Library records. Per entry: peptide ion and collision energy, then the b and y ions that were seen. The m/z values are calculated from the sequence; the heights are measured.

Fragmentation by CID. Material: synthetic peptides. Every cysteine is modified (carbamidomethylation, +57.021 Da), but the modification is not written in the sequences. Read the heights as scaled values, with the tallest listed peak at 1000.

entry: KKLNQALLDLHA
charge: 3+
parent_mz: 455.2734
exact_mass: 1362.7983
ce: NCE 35
ms2:
  227.114: 140  # y2
  228.116: 30  # y4²⁺
  242.666: 30  # b4²⁺
  257.197: 30  # b2
  284.658: 70  # y5²⁺
  306.695: 10  # b5²⁺
  340.198: 490  # y3
  341.200: 210  # y6²⁺
  342.214: 300  # b6²⁺
  370.281: 90  # b3
  376.719: 160  # y7²⁺
  398.756: 580  # b7²⁺
  440.748: 90  # y8²⁺
  484.324: 40  # b4
  497.769: 30  # y9²⁺
  512.811: 470  # b9²⁺
  554.311: 40  # y10²⁺
  568.309: 1000  # y5
  569.353: 440  # b10²⁺
  612.383: 60  # b5
  618.359: 110  # y11²⁺
  637.883: 90  # b11²⁺
  681.393: 630  # y6
  683.420: 110  # b6
  752.430: 120  # y7
  796.504: 40  # b7

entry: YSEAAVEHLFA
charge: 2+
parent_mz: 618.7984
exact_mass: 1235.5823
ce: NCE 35
ms2:
  237.123: 119  # y2
  251.103: 95  # b2
  350.207: 24  # y3
  380.145: 119  # b3
  451.182: 119  # b4
  487.266: 214  # y4
  493.751: 24  # y9²⁺
  500.740: 310  # b9²⁺
  522.219: 143  # b5
  537.267: 48  # y10²⁺
  574.275: 1000  # b10²⁺
  715.377: 381  # y6
  750.330: 71  # b7
  786.414: 357  # y7
  857.452: 214  # y8
  887.389: 95  # b8
  986.494: 214  # y9
  1000.473: 667  # b9
  1073.526: 48  # y10
  1147.542: 48  # b10

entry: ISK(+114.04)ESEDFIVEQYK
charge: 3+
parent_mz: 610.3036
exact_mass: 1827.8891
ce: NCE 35
ms2:
  201.123: 20  # b2
  310.176: 40  # y2
  330.172: 20  # b5²⁺
  333.676: 50  # y5²⁺
  390.219: 130  # y6²⁺
  438.235: 70  # y3
  443.261: 40  # b3
  452.206: 50  # b7²⁺
  463.753: 90  # y7²⁺
  521.266: 30  # y8²⁺
  525.741: 190  # b8²⁺
  567.277: 470  # y4
  572.304: 60  # b4
  582.283: 540  # b9²⁺
  585.787: 10  # y9²⁺
  629.304: 10  # y10²⁺
  631.817: 150  # b10²⁺
  659.336: 20  # b5
  666.346: 1000  # y5
  693.825: 10  # y11²⁺
  696.338: 70  # b11²⁺
  760.367: 60  # b12²⁺
  779.430: 260  # y6
  788.378: 70  # b6
  814.894: 130  # y12²⁺
  841.899: 40  # b13²⁺
  858.410: 110  # y13²⁺
  903.405: 70  # b7
  926.498: 30  # y7
  1041.525: 20  # y8
  1050.474: 200  # b8
  1163.558: 50  # b9
  1262.626: 10  # b10

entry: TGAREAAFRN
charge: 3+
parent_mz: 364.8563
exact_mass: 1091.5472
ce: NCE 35
ms2:
  159.076: 80  # b2
  218.619: 60  # y3²⁺
  254.137: 60  # y4²⁺
  258.132: 30  # b5²⁺
  289.162: 60  # y2
  293.651: 90  # b6²⁺
  329.169: 90  # b7²⁺
  386.215: 20  # b4
  402.704: 10  # b8²⁺
  432.228: 90  # y7²⁺
  436.230: 360  # y3
  467.746: 620  # y8²⁺
  480.754: 50  # b9²⁺
  496.257: 1000  # y9²⁺
  507.267: 220  # y4
  515.257: 20  # b5
  578.305: 20  # y5
  586.294: 50  # b6
  657.331: 20  # b7

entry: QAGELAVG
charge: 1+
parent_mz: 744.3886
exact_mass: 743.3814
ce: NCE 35
ms2:
  386.167: 40  # b4
  499.251: 100  # b5
  545.293: 20  # y6
  570.288: 390  # b6
  669.357: 1000  # b7

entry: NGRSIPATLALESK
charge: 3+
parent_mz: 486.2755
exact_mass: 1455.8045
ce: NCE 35
ms2:
  147.113: 27  # y1
  234.145: 227  # y2
  264.648: 133  # b5²⁺
  313.174: 107  # b6²⁺
  330.700: 147  # y6²⁺
  348.693: 213  # b7²⁺
  363.187: 160  # y3
  381.224: 213  # y7²⁺
  399.217: 520  # b8²⁺
  415.205: 27  # b4
  416.742: 27  # y8²⁺
  455.759: 493  # b9²⁺
  465.269: 760  # y9²⁺
  476.271: 680  # y4
  491.277: 107  # b10²⁺
  528.289: 626  # b5
  547.309: 1000  # y5
  547.819: 360  # b11²⁺
  565.327: 13  # y11²⁺
  612.341: 187  # b12²⁺
  625.342: 13  # b6
  643.377: 27  # y12²⁺
  655.857: 53  # b13²⁺
  660.393: 280  # y6
  671.888: 93  # y13²⁺
  696.379: 173  # b7
  761.440: 160  # y7
  797.426: 173  # b8
  832.477: 40  # y8
  929.530: 53  # y9
  981.548: 27  # b10

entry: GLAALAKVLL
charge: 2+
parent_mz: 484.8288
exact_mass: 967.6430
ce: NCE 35
ms2:
  171.113: 60  # b2
  242.150: 120  # b3
  245.186: 280  # y2
  313.187: 240  # b4
  344.254: 50  # y3
  362.739: 30  # b8²⁺
  399.776: 100  # y8²⁺
  419.281: 690  # b9²⁺
  426.271: 550  # b5
  456.318: 30  # y9²⁺
  472.349: 230  # y4
  497.308: 190  # b6
  543.386: 690  # y5
  625.403: 90  # b7
  656.471: 340  # y6
  724.472: 550  # b8
  727.508: 120  # y7
  798.545: 160  # y8
  837.556: 1000  # b9

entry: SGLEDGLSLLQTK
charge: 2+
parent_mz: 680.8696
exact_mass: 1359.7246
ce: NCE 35
ms2:
  248.160: 110  # y2
  258.145: 60  # b3
  376.219: 300  # y3
  387.187: 110  # b4
  489.303: 510  # y4
  502.214: 200  # b5
  552.301: 60  # y10²⁺
  559.236: 50  # b6
  602.387: 280  # y5
  608.843: 180  # y11²⁺
  637.354: 30  # y12²⁺
  672.320: 1000  # b7
  689.419: 840  # y6
  759.352: 120  # b8
  802.503: 170  # y7
  859.525: 530  # y8
  872.436: 180  # b9
  974.552: 570  # y9
  985.520: 330  # b10
  1103.594: 300  # y10
  1113.579: 280  # b11
  1214.626: 90  # b12

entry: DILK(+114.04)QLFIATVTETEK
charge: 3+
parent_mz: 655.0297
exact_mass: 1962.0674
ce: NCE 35
ms2:
  229.118: 150  # b2
  253.626: 20  # y4²⁺
  276.155: 20  # y2
  342.202: 90  # b3
  353.685: 20  # y6²⁺
  356.703: 100  # b5²⁺
  377.203: 80  # y3
  404.208: 60  # y7²⁺
  413.245: 40  # b6²⁺
  439.727: 60  # y8²⁺
  486.779: 460  # b7²⁺
  496.269: 130  # y9²⁺
  506.246: 320  # y4
  543.321: 250  # b8²⁺
  569.803: 130  # y10²⁺
  578.840: 240  # b9²⁺
  584.340: 170  # b4
  607.293: 1000  # y5
  626.345: 110  # y11²⁺
  629.364: 300  # b10²⁺
  678.898: 240  # b11²⁺
  690.374: 60  # y12²⁺
  706.362: 390  # y6
  712.399: 80  # b5
  729.422: 410  # b12²⁺
  793.943: 40  # b13²⁺
  807.409: 570  # y7
  811.443: 210  # y13²⁺
  825.483: 220  # b6
  844.467: 60  # b14²⁺
  867.985: 300  # y14²⁺
  878.447: 460  # y8
  908.988: 90  # b15²⁺
  924.527: 30  # y15²⁺
  972.551: 240  # b7
  991.531: 110  # y9
  1085.635: 120  # b8
  1138.599: 20  # y10
  1156.672: 40  # b9

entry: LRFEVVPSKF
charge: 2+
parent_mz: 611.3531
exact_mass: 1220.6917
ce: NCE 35
ms2:
  294.181: 50  # y2
  372.724: 10  # b6²⁺
  381.213: 20  # y3
  478.266: 320  # y4
  528.814: 20  # b9²⁺
  546.303: 40  # b4
  577.334: 30  # y5
  645.372: 100  # b5
  676.403: 10  # y6
  744.440: 1000  # b6
  841.493: 10  # b7
  928.525: 140  # b8
  952.514: 10  # y8
  1056.620: 30  # b9

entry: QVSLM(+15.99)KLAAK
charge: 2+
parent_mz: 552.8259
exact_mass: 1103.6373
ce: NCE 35
ms2:
  439.262: 500  # y8²⁺
  479.773: 250  # b9²⁺
  488.797: 250  # y9²⁺
  530.366: 750  # y5
  877.518: 1000  # y8
  958.539: 250  # b9
  976.586: 750  # y9

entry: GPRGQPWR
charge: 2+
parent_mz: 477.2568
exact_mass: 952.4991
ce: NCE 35
ms2:
  175.119: 560  # y1
  293.658: 80  # y4²⁺
  297.161: 120  # b6²⁺
  311.183: 200  # b3
  361.198: 40  # y2
  390.201: 200  # b7²⁺
  400.220: 280  # y6²⁺
  448.746: 480  # y7²⁺
  458.251: 920  # y3
  496.263: 720  # b5
  586.310: 200  # y4
  593.315: 280  # b6
  643.331: 1000  # y5
  779.395: 920  # b7